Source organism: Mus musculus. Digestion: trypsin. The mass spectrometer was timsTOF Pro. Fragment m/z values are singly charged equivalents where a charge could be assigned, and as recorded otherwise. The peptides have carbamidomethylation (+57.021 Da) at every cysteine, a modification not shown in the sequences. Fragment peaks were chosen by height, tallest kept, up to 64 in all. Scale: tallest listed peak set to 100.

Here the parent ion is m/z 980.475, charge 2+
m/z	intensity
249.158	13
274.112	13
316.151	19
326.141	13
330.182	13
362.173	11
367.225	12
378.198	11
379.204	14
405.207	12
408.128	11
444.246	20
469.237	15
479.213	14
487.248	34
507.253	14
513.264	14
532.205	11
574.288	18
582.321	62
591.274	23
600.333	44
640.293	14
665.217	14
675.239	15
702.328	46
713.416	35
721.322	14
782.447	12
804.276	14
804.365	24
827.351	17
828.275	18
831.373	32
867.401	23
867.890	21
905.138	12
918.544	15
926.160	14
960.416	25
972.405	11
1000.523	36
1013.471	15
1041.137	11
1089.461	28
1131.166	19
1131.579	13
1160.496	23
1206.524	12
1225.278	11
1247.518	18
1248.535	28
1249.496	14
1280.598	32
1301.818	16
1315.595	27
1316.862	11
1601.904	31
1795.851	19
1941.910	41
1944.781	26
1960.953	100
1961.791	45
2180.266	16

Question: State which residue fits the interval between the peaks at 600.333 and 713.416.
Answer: The step is 113.083; leucine or isoleucine (L/I) has residue mass 113.084 and matches it.

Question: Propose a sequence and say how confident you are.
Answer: {"LLSASQLSAEEEEEKPAE": "very high, 99%"}

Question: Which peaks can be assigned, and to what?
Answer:
316.151: y3
444.246: y4
582.321: b6-H2O
600.333: b6
702.328: y6
713.416: b7
782.447: b8-H2O
831.373: y7
867.401: y16^2+
960.416: y8
1000.523: b10
1089.461: y9
1160.496: y10
1247.518: y11
1795.851: b17-NH3

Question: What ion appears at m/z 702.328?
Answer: That's y6 at m/z 702.328, in other words the last 6 residues (EEKPAE), charge 1+.

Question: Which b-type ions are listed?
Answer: b6, b7 and b10.